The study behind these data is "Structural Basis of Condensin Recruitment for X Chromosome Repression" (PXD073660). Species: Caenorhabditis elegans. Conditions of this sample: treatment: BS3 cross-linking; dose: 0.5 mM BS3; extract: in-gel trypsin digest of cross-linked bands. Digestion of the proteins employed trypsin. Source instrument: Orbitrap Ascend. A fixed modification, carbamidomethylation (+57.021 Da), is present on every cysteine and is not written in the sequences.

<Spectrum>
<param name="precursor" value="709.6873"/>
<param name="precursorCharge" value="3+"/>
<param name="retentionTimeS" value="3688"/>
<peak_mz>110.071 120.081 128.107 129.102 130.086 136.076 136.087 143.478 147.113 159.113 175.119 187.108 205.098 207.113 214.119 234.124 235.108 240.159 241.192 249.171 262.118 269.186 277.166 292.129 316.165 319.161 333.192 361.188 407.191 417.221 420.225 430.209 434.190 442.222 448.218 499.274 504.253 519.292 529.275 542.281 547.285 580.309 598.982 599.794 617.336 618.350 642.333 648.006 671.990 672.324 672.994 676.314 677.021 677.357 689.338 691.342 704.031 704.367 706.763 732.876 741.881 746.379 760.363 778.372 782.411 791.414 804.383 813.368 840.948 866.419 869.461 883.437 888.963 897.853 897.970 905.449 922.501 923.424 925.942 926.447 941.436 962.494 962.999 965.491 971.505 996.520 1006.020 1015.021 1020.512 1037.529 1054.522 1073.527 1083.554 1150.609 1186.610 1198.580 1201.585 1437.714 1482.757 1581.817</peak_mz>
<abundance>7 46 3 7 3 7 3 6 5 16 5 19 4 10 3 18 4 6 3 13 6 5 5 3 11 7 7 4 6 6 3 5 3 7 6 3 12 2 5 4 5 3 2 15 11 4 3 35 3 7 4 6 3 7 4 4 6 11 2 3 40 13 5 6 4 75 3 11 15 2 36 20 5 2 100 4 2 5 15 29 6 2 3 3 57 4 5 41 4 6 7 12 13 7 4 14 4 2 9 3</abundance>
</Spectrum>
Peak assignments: 147.113 (y1 +K); 319.161 (y3 +GD); 434.190 (y4 +D); 676.314 (y6 +EL); 813.368 (y7 +H); 407.191 (y7++); 1073.527 (y9 +FL); 1186.610 (y10 +I); 925.942 (y16++); 277.166 (b2 +[+26.0157]-IH); 691.342 (b6); 778.372 (b7 +S); 941.436 (b8 +Y); 1054.522 (b9 +I); 1201.585 (b10 +F); 129.102 (y1-H2O); 130.086 (y1-NH3); 760.363 (b7-H2O); 923.424 (b8-H2O); 249.171 (a2); 110.071 (Imm-H); 120.081 (Imm-F); 136.076 (Imm-Y); 926.447 (y16++ iso1)
Putative peptide: [+26.0157]-IHGDLESYIFLHELDGDK - leaning, 70%
Measured neutral mass: 2126.040 Da